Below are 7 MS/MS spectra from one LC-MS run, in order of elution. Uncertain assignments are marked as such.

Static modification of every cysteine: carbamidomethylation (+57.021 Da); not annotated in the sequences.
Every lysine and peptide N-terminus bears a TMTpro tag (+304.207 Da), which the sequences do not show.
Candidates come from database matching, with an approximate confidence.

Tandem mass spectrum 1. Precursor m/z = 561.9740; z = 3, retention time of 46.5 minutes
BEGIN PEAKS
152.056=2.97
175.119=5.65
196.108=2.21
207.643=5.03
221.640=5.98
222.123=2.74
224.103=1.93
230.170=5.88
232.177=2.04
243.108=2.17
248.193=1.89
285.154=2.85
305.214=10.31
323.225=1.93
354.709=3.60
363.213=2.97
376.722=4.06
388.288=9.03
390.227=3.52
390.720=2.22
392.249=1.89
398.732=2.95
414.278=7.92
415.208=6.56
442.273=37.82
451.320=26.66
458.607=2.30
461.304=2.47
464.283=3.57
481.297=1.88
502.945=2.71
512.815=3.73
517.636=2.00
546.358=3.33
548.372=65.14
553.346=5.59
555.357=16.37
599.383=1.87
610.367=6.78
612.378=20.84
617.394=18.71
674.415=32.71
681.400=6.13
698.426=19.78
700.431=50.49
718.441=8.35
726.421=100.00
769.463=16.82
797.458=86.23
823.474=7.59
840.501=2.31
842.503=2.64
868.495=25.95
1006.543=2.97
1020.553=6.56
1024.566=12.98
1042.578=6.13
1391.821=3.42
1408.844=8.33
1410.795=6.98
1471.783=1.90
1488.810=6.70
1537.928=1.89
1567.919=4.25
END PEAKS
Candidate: HLGNAATS[+79.9663]PK - high
Modifications: phosphorylation on S8
Molecular formula: C58[13C]14H121N16[15N]4O23P
Matched intensity: 65%
From protein: Zinc finger CCCH domain-containing protein 8 (Zc3h8, Q9JJ48)
Residues whose order the peaks leave open: T7-S8
Assigned peaks: 726.42 = b4, 797.46 = b5, 548.37 = y2, 442.27 = b1, 451.32 = y1, 868.50 = b6, 612.38 = b3, 698.43 = a4, 617.39 = y3-H3PO4, 769.46 = a5, 555.36 = b2, 305.21 = whole tag, 718.44 = y4-H3PO4, 414.28 = a1, 221.64 = b1++, 354.71 = b4-H2O++, 390.23 = b5-H2O++, 285.15 = int(LGN), 840.50 = a6, 390.72 = b5-NH3++, 243.11 = int(GNA)

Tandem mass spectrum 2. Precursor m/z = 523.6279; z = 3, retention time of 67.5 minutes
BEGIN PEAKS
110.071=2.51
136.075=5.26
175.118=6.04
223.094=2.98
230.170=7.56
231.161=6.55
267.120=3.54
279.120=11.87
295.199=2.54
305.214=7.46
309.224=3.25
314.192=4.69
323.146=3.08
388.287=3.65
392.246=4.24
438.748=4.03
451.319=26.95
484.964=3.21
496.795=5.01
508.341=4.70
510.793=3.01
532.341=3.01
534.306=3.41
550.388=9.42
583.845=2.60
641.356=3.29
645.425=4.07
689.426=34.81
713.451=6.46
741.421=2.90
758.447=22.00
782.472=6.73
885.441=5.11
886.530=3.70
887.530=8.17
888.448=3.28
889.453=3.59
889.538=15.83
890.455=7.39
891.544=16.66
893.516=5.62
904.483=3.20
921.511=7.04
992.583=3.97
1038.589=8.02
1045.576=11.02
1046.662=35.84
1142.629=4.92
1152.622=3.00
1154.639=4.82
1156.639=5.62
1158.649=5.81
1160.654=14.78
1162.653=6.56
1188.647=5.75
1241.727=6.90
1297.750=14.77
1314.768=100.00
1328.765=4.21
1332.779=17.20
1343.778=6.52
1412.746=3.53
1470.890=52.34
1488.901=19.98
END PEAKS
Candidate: RIDS[+79.9663]YVK - fairly high
Modifications: phosphorylation on S4
Molecular formula: C55[13C]14H116N13[15N]4O21P
Matched intensity: 21%
From protein: Inactive rhomboid protein 1 (Rhbdf1, Q6PIX5)
Residues whose order the peaks leave open: I2-D3
Assigned peaks: 689.43 = b3, 451.32 = y1, 758.45 = b4-H3PO4, 550.39 = y2, 305.21 = whole tag, 921.51 = b5-H3PO4, 782.47 = y4-H3PO4, 231.16 = b1++, 713.45 = y3, 136.08 = immonium Y, 510.79 = b6-H3PO4++

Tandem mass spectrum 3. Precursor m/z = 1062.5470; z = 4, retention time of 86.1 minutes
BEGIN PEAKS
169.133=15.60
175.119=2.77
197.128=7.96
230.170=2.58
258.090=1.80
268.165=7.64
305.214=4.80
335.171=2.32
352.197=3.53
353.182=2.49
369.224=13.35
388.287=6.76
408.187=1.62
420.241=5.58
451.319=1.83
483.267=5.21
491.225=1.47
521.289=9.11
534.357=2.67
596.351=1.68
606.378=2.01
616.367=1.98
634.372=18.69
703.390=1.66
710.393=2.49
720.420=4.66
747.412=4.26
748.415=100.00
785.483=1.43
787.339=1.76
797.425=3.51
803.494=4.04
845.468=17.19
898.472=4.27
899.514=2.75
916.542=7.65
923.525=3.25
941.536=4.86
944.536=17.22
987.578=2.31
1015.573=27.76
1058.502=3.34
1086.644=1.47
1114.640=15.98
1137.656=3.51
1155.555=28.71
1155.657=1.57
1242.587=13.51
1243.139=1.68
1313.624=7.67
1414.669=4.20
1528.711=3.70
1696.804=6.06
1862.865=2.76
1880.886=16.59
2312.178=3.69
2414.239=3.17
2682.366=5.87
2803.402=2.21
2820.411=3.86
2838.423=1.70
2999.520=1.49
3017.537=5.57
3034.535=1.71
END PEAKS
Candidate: DTLNPVAVPVSS[+79.9663]PTATKPSPANTASPCTSNINPPR - medium; else DTLNPVAVPVS[+79.9663]SPTATKPSPANTASPCTSNINPPR - very low; else DTLNPVAVPVSSPT[+79.9663]ATKPSPANTASPCTSNINPPR - very low
From protein: La-related protein 4 (Larp4, Q8BWW4)
Assigned peaks for the first candidate: 748.42 = b4, 1155.56 = y10, 1015.57 = b7, 634.37 = b3, 944.54 = b6, 845.47 = b5, 1880.89 = y18, 1114.64 = b8, 169.13 = int(PV-CO), 1242.59 = y11, 369.22 = y3, 521.29 = b2, 197.13 = int(PV), 1313.62 = y12, 916.54 = a6, 268.17 = int(PVA), 1696.80 = y16, 420.24 = b1, 483.27 = y4, 305.21 = whole tag, 720.42 = a4, 898.47 = y8, 1414.67 = y13, 803.49 = int(PTATK), 1528.71 = y14, 352.20 = y3-NH3, 797.43 = y7, 1058.50 = y9, 2414.24 = y20, 175.12 = y1, 1862.87 = y18-H2O, 534.36 = int(TK), 710.39 = y6, 353.18 = int(PSPA), 987.58 = a7, 606.38 = a3, 616.37 = b3-H2O, 258.09 = int(PC), 596.35 = y5, 1243.14 = y21++, 1086.64 = a8

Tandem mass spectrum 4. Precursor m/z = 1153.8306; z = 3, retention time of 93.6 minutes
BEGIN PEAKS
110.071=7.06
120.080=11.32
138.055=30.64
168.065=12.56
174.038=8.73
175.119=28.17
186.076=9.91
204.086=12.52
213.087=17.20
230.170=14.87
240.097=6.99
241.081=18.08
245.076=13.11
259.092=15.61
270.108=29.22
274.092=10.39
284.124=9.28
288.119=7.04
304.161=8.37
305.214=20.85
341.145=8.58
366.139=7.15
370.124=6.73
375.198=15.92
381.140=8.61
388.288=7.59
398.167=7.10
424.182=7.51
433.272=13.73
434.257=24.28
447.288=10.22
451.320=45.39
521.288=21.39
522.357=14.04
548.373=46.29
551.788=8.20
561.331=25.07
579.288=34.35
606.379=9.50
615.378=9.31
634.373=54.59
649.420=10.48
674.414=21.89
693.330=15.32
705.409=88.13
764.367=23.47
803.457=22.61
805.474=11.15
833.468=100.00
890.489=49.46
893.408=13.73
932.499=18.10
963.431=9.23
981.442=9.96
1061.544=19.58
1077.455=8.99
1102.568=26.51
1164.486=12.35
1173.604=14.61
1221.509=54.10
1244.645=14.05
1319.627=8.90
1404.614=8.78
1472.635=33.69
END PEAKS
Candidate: ESLAQGPDAATADELS[+79.9663]SLGSDS[+79.9663]EANGFAER - very low; else ESLAQGPDAATADELSS[+79.9663]LGSDS[+79.9663]EANGFAER - very low; else ESLAQGPDAAT[+79.9663]ADELSSLGSDS[+79.9663]EANGFAER - very low; else ESLAQGPDAATADELS[+79.9663]SLGS[+79.9663]DSEANGFAER - very low
From protein: TBC1 domain family member 10A (Tbc1d10a, P58802)
Assigned peaks for the first candidate: 833.47 = b5, 705.41 = b4, 634.37 = b3, 1221.51 = y12-H3PO4, 890.49 = b6, 579.29 = y5, 270.11 = int(GPD), 175.12 = y1, 1102.57 = b8, 434.26 = b1, 764.37 = y7, 521.29 = b2, 305.21 = whole tag, 213.09 = int(PD), 375.20 = y3, 693.33 = y6, 1173.60 = b9, 1244.65 = b10, 893.41 = y8, 245.08 = int(DE), 1164.49 = y11-H3PO4, 120.08 = immonium F, 805.47 = a5, 606.38 = a3, 284.12 = int(PDA), 1077.46 = y10-H3PO4, 341.15 = int(GPDA), 304.16 = y2, 398.17 = int(QGPD), 288.12 = int(TAD)

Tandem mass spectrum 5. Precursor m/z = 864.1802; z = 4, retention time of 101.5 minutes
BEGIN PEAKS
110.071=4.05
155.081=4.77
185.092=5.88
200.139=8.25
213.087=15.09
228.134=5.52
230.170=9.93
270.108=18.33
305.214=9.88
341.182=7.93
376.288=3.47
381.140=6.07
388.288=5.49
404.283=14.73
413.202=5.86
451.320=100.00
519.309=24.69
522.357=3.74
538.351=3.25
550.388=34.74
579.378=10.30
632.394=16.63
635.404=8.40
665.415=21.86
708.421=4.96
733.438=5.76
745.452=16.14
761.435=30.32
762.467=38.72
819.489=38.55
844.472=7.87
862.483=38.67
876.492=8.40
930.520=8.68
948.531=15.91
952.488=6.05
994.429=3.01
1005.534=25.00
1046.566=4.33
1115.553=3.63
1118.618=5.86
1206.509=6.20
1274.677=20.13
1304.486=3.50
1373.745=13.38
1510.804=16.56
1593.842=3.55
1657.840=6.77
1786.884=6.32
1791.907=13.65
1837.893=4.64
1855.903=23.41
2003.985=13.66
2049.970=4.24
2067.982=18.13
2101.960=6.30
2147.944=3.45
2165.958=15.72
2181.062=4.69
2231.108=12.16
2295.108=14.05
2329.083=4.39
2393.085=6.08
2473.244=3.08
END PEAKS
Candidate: VDLETPSLDVHM[+15.9949]ES[+79.9663]PDINIEGPDVK - high
Modifications: oxidation on M12 and phosphorylation on S14
Molecular formula: C134[13C]14H240N31[15N]4O54PS
Matched intensity: 77%
From protein: AHNAK nucleoprotein (Ahnak, E9Q616)
Residues whose order the peaks leave open: P6-S7, L8-D9, S14-D16, I17-N18
Assigned peaks: 451.32 = y1, 762.47 = y4, 862.48 = b5, 819.49 = y5, 550.39 = y2, 761.44 = b4, 519.31 = b2, 1855.90 = b14-H3PO4, 665.42 = y3, 1274.68 = b9, 270.11 = int(GPD), 2067.98 = b16-H3PO4, 632.39 = b3, 1510.80 = b11, 948.53 = y6, 2165.96 = b16, 213.09 = int(PD), 404.28 = b1, 2295.11 = b18-H3PO4, 1373.75 = b10, 305.21 = whole tag, 930.52 = y6-H2O, 200.14 = int(IN-CO), 844.47 = b5-H2O, 1657.84 = b12, 1786.88 = b13, 2101.96 = b16-CH4SO, 2393.09 = b18, 185.09 = int(PS), 413.20 = int(PSLD), 733.44 = a4, 228.13 = int(IN), 155.08 = int(GP), 2181.06 = b17-H3PO4, 2329.08 = b18-CH4SO, 1046.57 = b7, 110.07 = immonium H, 1593.84 = b12-CH4SO, 376.29 = a1, 2147.94 = b16-H2O

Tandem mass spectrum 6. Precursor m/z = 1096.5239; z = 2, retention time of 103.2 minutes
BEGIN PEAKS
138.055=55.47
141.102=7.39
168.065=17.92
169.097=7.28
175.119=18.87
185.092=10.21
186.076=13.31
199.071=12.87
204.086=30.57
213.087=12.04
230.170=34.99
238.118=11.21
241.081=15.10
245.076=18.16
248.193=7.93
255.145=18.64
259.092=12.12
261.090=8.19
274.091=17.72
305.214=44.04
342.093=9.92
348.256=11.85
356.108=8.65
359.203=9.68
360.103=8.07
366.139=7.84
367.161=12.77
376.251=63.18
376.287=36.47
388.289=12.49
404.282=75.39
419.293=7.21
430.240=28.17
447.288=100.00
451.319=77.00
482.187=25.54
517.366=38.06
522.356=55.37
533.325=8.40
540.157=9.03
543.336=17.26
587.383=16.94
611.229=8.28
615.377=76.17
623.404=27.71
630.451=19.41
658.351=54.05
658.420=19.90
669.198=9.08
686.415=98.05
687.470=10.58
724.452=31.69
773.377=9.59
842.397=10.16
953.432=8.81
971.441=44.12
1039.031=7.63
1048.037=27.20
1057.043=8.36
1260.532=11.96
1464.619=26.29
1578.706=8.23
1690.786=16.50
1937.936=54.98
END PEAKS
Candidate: VLLGFSSDES[+79.9663]DVEASPR - medium; else VLLGFS[+79.9663]SDESDVEASPR - very low; else VLLGFSS[+79.9663]DESDVEASPR - very low
From protein: Inner nuclear membrane protein Man1 (Lemd3, Q9WU40)
Assigned peaks for the first candidate: 404.28 = b1, 658.35 = y6, 971.44 = y9-H3PO4, 305.21 = whole tag, 517.37 = b2, 376.29 = a1, 430.24 = y4, 1464.62 = y14-H3PO4, 630.45 = b3, 175.12 = y1, 255.15 = y2-NH3, 1690.79 = y16-H3PO4, 1260.53 = y12-H3PO4, 687.47 = b4, 842.40 = y8-H3PO4, 359.20 = y3, 773.38 = y7

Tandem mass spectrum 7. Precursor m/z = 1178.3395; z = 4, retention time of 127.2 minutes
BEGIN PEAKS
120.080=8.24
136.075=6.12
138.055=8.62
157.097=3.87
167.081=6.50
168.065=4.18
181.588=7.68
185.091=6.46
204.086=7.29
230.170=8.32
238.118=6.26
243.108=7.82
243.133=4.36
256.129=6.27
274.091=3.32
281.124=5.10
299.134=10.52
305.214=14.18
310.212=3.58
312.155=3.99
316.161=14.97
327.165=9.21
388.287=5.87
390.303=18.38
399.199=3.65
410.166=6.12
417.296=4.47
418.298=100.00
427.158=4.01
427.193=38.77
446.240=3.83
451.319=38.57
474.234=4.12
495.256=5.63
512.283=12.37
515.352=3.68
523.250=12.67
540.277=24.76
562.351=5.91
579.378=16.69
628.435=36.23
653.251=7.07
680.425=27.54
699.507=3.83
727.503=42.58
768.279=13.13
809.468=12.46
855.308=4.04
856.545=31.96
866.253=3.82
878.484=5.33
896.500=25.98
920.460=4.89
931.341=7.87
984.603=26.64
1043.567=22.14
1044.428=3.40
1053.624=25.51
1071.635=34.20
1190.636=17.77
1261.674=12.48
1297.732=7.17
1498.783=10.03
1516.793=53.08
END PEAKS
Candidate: LPLVEQSPEDS[+79.9663]GGQDYIETVIPSNQLPSAAFFSETQK - very low; else LPLVEQSPEDSGGQDYIETVIPS[+79.9663]NQLPSAAFFSETQK - very low; else LPLVEQSPEDSGGQDYIET[+79.9663]VIPSNQLPSAAFFSETQK - very low
From protein: eIF-2-alpha kinase GCN2 (Eif2ak4, Q9QZ05)
Assigned peaks for the first candidate: 418.30 = b1, 1516.79 = y11, 727.50 = b4, 427.19 = int(PSNQ), 451.32 = y1, 628.44 = b3, 1071.64 = b7, 856.55 = b5, 680.43 = y3, 984.60 = b6, 896.50 = y5, 1053.62 = b7-H2O, 540.28 = int(PSNQL), 1043.57 = y6, 390.30 = a1, 1190.64 = y7, 579.38 = y2, 305.21 = whole tag, 1261.67 = y8, 809.47 = y4, 299.13 = int(PSN), 1498.78 = y11-H2O, 327.17 = int(PSAA), 120.08 = immonium F, 243.11 = int(NQ), 1297.73 = b9, 167.08 = int(SP-H2O), 185.09 = int(SP), 256.13 = int(PSA), 238.12 = int(PSA-H2O), 136.08 = immonium Y, 562.35 = y2-NH3, 878.48 = y5-H2O, 281.12 = int(PSN-H2O), 243.13 = int(IE), 474.23 = int(PSAAF), 157.10 = int(SP-CO), 699.51 = a4, 515.35 = b2, 310.21 = int(PLV)

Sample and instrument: organism=Mus musculus. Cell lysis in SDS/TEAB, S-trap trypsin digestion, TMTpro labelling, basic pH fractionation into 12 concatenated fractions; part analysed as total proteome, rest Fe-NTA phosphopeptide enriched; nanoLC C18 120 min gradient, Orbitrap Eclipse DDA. Sample details: material: chondrocytes; extract: phosphopeptide enriched (Fe-NTA); fraction: 02. The sample was digested using trypsin.